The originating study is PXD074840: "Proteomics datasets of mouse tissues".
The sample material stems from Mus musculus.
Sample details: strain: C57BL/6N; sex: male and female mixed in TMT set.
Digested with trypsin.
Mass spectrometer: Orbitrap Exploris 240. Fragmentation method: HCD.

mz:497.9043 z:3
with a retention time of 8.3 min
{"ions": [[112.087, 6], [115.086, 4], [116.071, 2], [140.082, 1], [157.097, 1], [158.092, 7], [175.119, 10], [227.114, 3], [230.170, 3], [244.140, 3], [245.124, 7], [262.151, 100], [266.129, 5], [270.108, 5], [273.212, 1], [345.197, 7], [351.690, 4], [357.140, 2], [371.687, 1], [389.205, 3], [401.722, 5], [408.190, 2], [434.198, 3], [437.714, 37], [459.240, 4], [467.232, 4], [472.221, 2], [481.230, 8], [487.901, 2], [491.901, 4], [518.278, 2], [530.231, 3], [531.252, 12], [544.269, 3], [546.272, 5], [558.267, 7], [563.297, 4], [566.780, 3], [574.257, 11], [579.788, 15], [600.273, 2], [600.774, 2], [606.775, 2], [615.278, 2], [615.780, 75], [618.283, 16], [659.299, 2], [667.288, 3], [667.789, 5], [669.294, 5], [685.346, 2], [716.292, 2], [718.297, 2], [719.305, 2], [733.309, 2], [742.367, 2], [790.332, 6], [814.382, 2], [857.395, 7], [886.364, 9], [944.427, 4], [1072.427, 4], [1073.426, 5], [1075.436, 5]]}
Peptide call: [+229.1629]-DGGSRGDSPGDSR (99%)
Modified residues: a TMT 6/10/11-plex tag on the N-terminus
Molecular formula: C54[13C]4H95N20[15N]O25
Precursor error: -0.1 ppm
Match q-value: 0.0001
Peaks accounted for: 112.087 immonium R-17, 158.092 y1-17, 175.119 y1, 230.170 intact tag, 244.140 y2-18, 245.124 y2-17, 262.151 y2, 266.129 y5^2+, 270.108 int. PGD, 345.197 b1, 351.690 b5^2+, 357.140 int. GDSP, 371.687 b6-17^2+, 434.198 y4, 437.714 b7^2+, 459.240 b3, 472.221 b8-18^2+, 481.230 b8^2+, 491.901 p-18^3+, 518.278 a4, 531.252 y5, 546.272 b4, 558.267 b10^2+, 574.257 y12^2+, 600.273 y6-18, 606.775 b11-18^2+, 615.780 b11^2+, 618.283 y6, 659.299 b12^2+, 685.346 b5-17, 733.309 y7, 742.367 b6-17, 790.332 y8, 857.395 b7-17, 944.427 b8-17